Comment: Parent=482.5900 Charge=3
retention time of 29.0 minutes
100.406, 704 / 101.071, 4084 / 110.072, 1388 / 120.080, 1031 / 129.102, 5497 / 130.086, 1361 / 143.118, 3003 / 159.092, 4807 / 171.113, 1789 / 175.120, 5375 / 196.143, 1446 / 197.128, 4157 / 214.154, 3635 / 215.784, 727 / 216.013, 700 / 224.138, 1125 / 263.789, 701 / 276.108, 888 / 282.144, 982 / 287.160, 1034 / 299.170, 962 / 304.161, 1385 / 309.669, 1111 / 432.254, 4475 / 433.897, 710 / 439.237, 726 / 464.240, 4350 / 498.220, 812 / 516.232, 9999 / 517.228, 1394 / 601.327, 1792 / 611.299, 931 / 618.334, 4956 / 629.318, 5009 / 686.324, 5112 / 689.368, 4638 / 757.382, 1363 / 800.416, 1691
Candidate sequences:
- ERETLQAWKER (confidence 0.99)
PTMs: none | Formula: C62H100N20O20 | Mass error: +4.1 ppm | Share of listed intensity explained: 55% | Backbone bonds with an ion: 7 of 10 | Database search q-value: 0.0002 | Protein match: N-acylglucosamine 2-epimerase (RENBP, P51606) | Taxon: Homo sapiens | Residues whose order the peaks leave open: E1-T4
Peak identities:
| m/z | ion |
|---|---|
| 101.071 | imm. Q |
| 159.092 | imm. W |
| 175.120 | y1 |
| 304.161 | y2 |
| 309.669 | y4++ |
| 432.254 | y3 |
| 498.220 | b4-H2O |
| 516.232 | b4 |
| 601.327 | a5 |
| 611.299 | b5-H2O |
| 618.334 | y4 |
| 629.318 | b5 |
| 689.368 | y5 |
| 757.382 | b6 |
| 800.416 | y6-NH3 |

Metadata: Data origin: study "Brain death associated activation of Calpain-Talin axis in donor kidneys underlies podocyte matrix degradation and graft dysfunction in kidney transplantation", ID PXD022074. The sample was taken from Homo sapiens. Experimental condition: run type: fraction series; material: kidney cortex biopsy, pooled; fraction: gel slice 15. The proteins had been digested by trypsin. Analysis was carried out on Q Exactive HF.